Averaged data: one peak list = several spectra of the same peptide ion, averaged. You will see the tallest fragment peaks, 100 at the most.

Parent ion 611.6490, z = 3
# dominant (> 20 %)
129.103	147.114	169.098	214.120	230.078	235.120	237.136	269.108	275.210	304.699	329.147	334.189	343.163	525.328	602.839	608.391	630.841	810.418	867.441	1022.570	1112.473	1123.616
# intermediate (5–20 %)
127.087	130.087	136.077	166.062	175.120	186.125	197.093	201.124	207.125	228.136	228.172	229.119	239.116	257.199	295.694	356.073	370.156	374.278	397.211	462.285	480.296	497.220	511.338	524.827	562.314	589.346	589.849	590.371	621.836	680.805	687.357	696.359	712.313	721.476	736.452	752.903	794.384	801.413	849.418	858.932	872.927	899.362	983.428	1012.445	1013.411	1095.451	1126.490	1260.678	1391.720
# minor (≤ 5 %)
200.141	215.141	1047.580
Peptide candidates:
* VNDIMHTGDEIPHVKK (prob. 99%)
Modified residues: none; Molecular formula: C79H129N23O25S; Bonds covered: 14 of 15; Stretches of unproven order: G8-D9
Peak identities: 608.391 -> y5+ | 129.103 -> y1-H2O+ | 235.120 -> int(PH) | 867.441 -> y15++ | 237.136 -> int(HV) | 1123.616 -> y10+ | 275.210 -> y2+ | 329.147 -> b3+ | 630.841 -> y11++ | 214.120 -> b2+ | 810.418 -> y14++ | 147.114 -> y1+ | 1022.570 -> y9+ | 304.699 -> y5++ | 269.108 -> int(MH) | 343.163 -> int(NDI) | 1112.473 -> b10+ | 230.078 -> int(ND) | 334.189 -> int(PHV) | 197.093 -> b2-NH3+ | 374.278 -> y3+ | 130.087 -> y1-NH3+ | 621.836 -> y11-H2O++ | 696.359 -> y12++ | 858.932 -> y15-NH3++ | 462.285 -> int(PHVK) | 1260.678 -> y11+ | 511.338 -> y4+ | 1095.451 -> b10-NH3+ | 752.903 -> y13++ | 186.125 -> a2+ | 562.314 -> y10++ | 207.125 -> int(PH-CO) | 228.172 -> int(VK) | 201.124 -> int(DI-CO) | 239.116 -> int(HT) | 257.199 -> y2-H2O+ | 687.357 -> y12-H2O++ | 801.413 -> y14-H2O++ | 721.476 -> y6+ | 983.428 -> b9+ | 497.220 -> int(DIMH) | 1391.720 -> y12+ | 229.119 -> int(DI) | 370.156 -> int(MHT)

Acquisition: Taxon: Escherichia coli. The peptide ions were fragmented by HCD.